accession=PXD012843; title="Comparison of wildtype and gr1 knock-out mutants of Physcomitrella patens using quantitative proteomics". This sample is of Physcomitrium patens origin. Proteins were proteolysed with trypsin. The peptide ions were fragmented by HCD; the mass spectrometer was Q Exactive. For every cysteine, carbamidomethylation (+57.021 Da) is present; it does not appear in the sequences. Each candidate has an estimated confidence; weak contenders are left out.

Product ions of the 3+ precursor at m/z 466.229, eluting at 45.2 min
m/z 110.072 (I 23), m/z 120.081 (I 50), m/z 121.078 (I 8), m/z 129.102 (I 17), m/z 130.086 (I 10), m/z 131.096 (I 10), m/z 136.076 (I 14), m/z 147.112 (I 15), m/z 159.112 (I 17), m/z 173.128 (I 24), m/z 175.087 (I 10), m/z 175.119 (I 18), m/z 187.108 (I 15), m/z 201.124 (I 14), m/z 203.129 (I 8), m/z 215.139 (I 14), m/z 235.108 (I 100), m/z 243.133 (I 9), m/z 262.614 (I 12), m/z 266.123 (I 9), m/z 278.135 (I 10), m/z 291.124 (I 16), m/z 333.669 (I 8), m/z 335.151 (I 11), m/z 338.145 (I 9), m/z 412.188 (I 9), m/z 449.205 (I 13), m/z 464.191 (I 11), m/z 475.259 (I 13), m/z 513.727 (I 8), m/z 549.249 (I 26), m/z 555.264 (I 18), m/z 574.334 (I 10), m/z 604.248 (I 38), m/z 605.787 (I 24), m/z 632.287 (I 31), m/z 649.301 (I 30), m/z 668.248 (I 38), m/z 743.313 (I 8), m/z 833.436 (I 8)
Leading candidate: VSLAEHQPSEGDK [99%]
Explained intensity: 33%
Protein: Rubisco LSMT substrate-binding domain-containing protein (LOC112287952, A0A2K1JZJ2)
Protein positions: 114-126
Organism: Physcomitrium patens
Order not fixed by the main ion series: H6-Q7, P8-D12
Peak identities: 110.072 immonium H, 129.102 y1-H2O, 130.086 y1-NH3, 147.112 y1, 159.112 a2, 187.108 b2, 338.145 int AEH, 449.205 y8²⁺, 513.727 y9²⁺, 549.249 y10²⁺, 605.787 y11²⁺, 632.287 y6, 649.301 y12²⁺, 743.313 y7-NH3